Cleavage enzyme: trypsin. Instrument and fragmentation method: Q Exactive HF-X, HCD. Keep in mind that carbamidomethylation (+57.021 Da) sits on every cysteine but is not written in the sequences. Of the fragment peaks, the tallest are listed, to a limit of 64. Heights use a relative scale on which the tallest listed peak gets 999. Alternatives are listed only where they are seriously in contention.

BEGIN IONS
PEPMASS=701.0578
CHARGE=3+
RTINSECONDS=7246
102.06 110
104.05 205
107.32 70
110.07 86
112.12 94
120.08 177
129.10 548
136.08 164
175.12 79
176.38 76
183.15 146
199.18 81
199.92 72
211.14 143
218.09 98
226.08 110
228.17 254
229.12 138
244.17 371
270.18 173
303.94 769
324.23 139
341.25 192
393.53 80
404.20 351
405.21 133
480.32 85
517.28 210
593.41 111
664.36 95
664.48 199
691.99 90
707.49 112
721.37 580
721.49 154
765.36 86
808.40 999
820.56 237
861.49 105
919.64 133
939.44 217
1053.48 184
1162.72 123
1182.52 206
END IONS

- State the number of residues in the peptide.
  Residue count: 19.

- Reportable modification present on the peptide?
  Modifications to report: none.

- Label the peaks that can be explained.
  - 102.06: E immonium
- 104.05: M immonium
- 120.08: F immonium
- 129.10: y(1)-H2O
- 211.14: b(2)-NH3
- 228.17: b(2)
- 229.12: internal-VE
- 244.17: y(2)
- 270.18: internal-IGV
- 324.23: b(3)-NH3
- 341.25: b(3)
- 404.20: y(3)
- 480.32: internal-PIIGV
- 517.28: y(4)
- 664.36: y(5)
- 664.48: b(6)
- 721.37: y(6)
- 721.49: b(7)
- 808.40: y(7)
- 820.56: b(8)
- 919.64: b(9)
- 939.44: y(8)
- 1053.48: y(9)
- 1162.72: b(11)
- 1182.52: y(10)

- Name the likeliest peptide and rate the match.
  VKLPIIGVVENMSGFICPK (0.99)

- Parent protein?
  Cytosolic Fe-S cluster assembly factor NUBP1 (Nubp1, Q9R060), residues 219 to 237.

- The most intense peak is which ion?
  The ion at m/z 808.40 is y(7), corresponding to the last 7 residues (SGFICPK), charge 1+.

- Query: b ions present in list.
  b2, b3, b6, b7, b8, b9 and b11.